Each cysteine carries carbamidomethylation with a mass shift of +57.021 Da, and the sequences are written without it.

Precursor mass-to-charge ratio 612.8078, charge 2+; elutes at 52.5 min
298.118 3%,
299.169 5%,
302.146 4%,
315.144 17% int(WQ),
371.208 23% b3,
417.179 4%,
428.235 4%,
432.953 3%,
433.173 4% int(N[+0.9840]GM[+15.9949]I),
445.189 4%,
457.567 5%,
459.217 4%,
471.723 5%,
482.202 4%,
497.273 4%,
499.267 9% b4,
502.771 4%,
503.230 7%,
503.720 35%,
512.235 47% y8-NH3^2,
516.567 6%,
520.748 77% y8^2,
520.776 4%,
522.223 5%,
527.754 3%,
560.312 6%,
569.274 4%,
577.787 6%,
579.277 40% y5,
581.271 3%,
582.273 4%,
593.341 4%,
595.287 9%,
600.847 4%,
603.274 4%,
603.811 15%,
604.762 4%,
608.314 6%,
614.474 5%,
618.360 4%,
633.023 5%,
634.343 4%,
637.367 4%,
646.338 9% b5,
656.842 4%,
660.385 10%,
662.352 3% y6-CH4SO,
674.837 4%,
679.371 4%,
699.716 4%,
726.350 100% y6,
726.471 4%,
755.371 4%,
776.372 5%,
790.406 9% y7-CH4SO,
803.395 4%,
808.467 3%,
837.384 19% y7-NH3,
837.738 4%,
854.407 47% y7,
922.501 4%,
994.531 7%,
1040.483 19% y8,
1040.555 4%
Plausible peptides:
- ALWQFN[+0.9840]GM[+15.9949]IK 60%
- other 40%

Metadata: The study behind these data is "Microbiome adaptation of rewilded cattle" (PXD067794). Sample species: Bos taurus. Recorded for this sample: material: feces; setting: rewilded free-ranging herd, forest and coastal foraging; extract: microbial cell protein, in-gel tryptic digest. Enzymatic digestion was performed using trypsin. Instrument used: timsTOF Pro.